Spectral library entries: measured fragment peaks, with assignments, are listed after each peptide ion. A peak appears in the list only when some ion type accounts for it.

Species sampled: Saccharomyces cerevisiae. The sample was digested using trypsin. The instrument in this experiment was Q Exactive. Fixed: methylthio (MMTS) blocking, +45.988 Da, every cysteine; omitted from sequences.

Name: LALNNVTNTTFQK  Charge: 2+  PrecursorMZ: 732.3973
120.081 = 17.8 "imm F" / 129.102 = 31.4 "y(1)-H2O" / 130.086 = 10.7 "y(1)-NH3" / 147.113 = 33.3 "y(1)" / 157.133 = 32.6 "a(2)" /
185.128 = 58.4 "b(2)" / 228.133 = 14.0 "internal LN" / 328.162 = 9.6 "internal NNV" / 342.177 = 10.1 "internal LNN" / 523.289 = 11.8 "y(4)" /
608.336 = 12.7 "b(6)-NH3" / 738.380 = 18.0 "y(6)" / 839.423 = 100.0 "y(7)" / 938.491 = 16.9 "y(8)" / 1052.526 = 35.2 "y(9)" /
1166.575 = 28.0 "y(10)"
Confidence: confident, 99%

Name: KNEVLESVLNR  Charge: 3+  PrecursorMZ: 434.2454
101.107 = 3.3 "a(1)" / 102.055 = 39.6 "imm E" / 158.092 = 8.3 "y(1)-NH3" / 175.118 = 57.7 "y(1)" / 226.118 = 3.7 "b(2)-NH3" /
272.134 = 12.9 "y(2)-NH3" / 289.161 = 25.2 "y(2)" / 343.159 = 12.9 "internal NEV" / 354.175 = 4.3 "b(3)-H2O" / 372.184 = 4.1 "b(3)" /
385.217 = 4.4 "y(3)-NH3" / 402.245 = 100.0 "y(3)" / 454.230 = 10.0 "b(4)-NH3" / 471.256 = 33.7 "b(4)" / 501.313 = 24.8 "y(4)" /
584.337 = 26.7 "b(5)" / 588.344 = 55.0 "y(5)" / 699.379 = 19.7 "y(6)-H2O" / 713.377 = 10.2 "b(6)" / 717.385 = 18.7 "y(6)" /
782.400 = 10.6 "b(7)-H2O"
Confidence: confident, 99%